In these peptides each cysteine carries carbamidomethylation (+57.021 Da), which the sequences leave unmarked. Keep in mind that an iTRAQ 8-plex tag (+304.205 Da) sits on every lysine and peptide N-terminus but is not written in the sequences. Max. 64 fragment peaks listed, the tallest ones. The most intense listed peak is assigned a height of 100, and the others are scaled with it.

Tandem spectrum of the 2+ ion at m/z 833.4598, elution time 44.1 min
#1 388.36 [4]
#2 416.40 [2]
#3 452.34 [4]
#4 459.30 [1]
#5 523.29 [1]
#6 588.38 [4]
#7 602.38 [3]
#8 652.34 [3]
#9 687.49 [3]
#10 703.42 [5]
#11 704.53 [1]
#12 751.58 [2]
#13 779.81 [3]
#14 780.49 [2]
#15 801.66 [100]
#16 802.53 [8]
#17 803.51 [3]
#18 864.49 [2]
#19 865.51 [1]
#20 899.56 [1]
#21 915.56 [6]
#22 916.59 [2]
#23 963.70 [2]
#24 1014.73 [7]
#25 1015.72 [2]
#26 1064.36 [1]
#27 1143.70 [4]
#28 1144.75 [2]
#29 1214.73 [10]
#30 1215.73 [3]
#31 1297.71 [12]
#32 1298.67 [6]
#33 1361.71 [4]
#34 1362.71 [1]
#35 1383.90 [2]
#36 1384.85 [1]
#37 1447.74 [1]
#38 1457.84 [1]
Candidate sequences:
1. M(ox)AEVLVTGEQLR	99%
Calculated monoisotopic mass: 1664.9074 Da; Mass error: -1.4 ppm; Cleavages seen: 8 of 11; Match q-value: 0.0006; Order not shown by the fragments: G8-E9, Q10-R12
Fragment assignments:
#1 388.36 [4] [n/a]
#2 416.40 [2] [y3]
#3 452.34 [4] [b1]
#4 459.30 [1] [n/a]
#5 523.29 [1] [n/a]
#6 588.38 [4] [n/a]
#7 602.38 [3] [y5]
#8 652.34 [3] [b3]
#9 687.49 [3] [n/a]
#10 703.42 [5] [y6]
#11 704.53 [1] [y6 M+1]
#12 751.58 [2] [b4]
#13 779.81 [3] [n/a]
#14 780.49 [2] [n/a]
#15 801.66 [100] [n/a]
#16 802.53 [8] [n/a]
#17 803.51 [3] [n/a]
#18 864.49 [2] [b5]
#19 865.51 [1] [b5 M+1]
#20 899.56 [1] [n/a]
#21 915.56 [6] [y8]
#22 916.59 [2] [y8 M+1]
#23 963.70 [2] [b6]
#24 1014.73 [7] [y9]
#25 1015.72 [2] [y9 M+1]
#26 1064.36 [1] [n/a]
#27 1143.70 [4] [y10]
#28 1144.75 [2] [y10 M+1]
#29 1214.73 [10] [y11]
#30 1215.73 [3] [y11 M+1]
#31 1297.71 [12] [n/a]
#32 1298.67 [6] [n/a]
#33 1361.71 [4] [b10-17]
#34 1362.71 [1] [b10-17 M+1]
#35 1383.90 [2] [n/a]
#36 1384.85 [1] [n/a]
#37 1447.74 [1] [n/a]
#38 1457.84 [1] [n/a]

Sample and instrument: Origin (species): Rattus rattus. Recorded for this sample: material: INS-1E insulinoma cells; strain: INS-1E. Digestion: trypsin. The peptide ions were fragmented by CID; the mass spectrometer was LTQ Orbitrap Velos. Fragment tolerance: 0.5 m/z.